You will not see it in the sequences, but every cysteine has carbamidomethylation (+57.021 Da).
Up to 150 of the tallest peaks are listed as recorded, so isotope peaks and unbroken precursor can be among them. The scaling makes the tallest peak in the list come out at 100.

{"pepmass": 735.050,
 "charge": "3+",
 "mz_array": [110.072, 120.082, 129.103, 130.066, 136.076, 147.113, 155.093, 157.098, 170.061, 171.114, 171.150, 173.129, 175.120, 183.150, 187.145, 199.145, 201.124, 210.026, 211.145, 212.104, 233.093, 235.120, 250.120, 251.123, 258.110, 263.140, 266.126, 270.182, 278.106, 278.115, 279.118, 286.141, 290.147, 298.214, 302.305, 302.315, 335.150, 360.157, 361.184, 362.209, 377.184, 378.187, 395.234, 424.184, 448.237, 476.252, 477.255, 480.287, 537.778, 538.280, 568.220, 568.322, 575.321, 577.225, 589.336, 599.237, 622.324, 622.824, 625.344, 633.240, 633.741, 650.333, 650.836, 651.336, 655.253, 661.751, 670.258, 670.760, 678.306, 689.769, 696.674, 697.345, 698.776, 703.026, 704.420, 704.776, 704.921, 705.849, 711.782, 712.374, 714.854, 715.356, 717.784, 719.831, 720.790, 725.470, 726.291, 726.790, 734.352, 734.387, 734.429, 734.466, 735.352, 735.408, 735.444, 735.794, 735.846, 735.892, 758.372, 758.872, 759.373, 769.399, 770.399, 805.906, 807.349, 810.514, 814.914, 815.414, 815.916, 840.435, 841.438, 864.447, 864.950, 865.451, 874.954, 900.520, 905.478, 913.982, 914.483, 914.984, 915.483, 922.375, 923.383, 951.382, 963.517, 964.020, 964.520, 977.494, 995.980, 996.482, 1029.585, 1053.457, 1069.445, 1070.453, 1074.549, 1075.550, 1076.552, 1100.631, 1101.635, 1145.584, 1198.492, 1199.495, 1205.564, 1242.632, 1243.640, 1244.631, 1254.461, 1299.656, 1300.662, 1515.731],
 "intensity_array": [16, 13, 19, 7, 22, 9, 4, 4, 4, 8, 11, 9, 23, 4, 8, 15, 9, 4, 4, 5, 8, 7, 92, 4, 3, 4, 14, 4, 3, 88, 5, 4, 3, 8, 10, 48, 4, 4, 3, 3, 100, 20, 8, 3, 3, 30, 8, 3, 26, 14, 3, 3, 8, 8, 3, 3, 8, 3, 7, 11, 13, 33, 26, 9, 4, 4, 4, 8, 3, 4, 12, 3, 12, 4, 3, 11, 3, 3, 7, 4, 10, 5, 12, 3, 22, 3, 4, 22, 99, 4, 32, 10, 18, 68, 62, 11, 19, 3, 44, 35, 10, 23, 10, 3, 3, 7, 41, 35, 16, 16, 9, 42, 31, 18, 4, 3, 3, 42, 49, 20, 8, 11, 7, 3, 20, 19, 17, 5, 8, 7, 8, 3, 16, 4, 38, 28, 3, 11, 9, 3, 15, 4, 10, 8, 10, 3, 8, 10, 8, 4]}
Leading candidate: NYVVVLSEGPAPHAGSGPAGPAR (99%)
PTMs: none | Formula: C97H151N29O30 | Share of listed intensity explained: 59% | Bonds covered: 17 of 22 | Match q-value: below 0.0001 | From protein: NCK adaptor protein 2 (NCK2, F6QSD9) | Protein positions: 276-298 | Measured neutral mass: 2202.128 Da | Residues the ladder does not order: N1-Y2, P18-A22
Fragment assignments: {"377.184": "b3", "250.120": "a2", "278.115": "b2", "914.483": "y20(2+) iso1", "758.372": "y17(2+)", "864.447": "y19(2+)", "913.982": "y20(2+)", "814.914": "y18(2+)", "1074.549": "y12", "815.414": "y18(2+) iso1", "758.872": "y17(2+) iso1", "650.333": "y15(2+)", "864.950": "y19(2+) iso1", "476.252": "b4", "1075.550": "y12 iso1", "650.836": "y15(2+) iso1", "537.778": "y12(2+)", "175.120": "y1", "769.399": "y9", "136.076": "Imm-Y", "963.517": "y21(2+)", "378.187": "b3 iso1", "914.984": "y20(2+) iso2", "964.020": "y21(2+) iso1", "865.451": "y19(2+) iso2", "964.520": "y21(2+) iso2", "815.916": "y18(2+) iso2", "840.435": "y10", "110.072": "Imm-H", "199.145": "int(VV)", "266.126": "int(HAG)", "538.280": "y12(2+) iso1", "171.150": "int(VV-CO)", "759.373": "y17(2+) iso2", "1299.656": "y15", "770.399": "y9 iso1", "714.854": "y16(2+)", "1243.640": "y14 iso1", "841.438": "y10 iso1", "173.129": "int(LS-CO)", "201.124": "int(LS)", "651.336": "y15(2+) iso2", "915.483": "y20(2+) iso3", "1242.632": "y14", "298.214": "int(VVV)", "477.255": "b4 iso1", "1300.662": "y15 iso1", "575.321": "b5", "625.344": "y7", "235.120": "int(PH)", "279.118": "b2 iso1", "977.494": "y11", "715.356": "y16(2+) iso1", "712.374": "y8", "251.123": "a2 iso1", "1515.731": "y17", "263.140": "int(YV)", "360.157": "b3-NH3", "1145.584": "y13", "568.322": "y6", "1076.552": "y12 iso2", "805.906": "y18-H2O(2+)", "362.209": "int(YVV)", "705.849": "y16-H2O(2+)"}

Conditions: Species sampled: Bos taurus. Recorded for this sample: material: in vitro matured oocytes (pool of 200). Peptides were generated by digestion with trypsin. Source instrument: Q Exactive.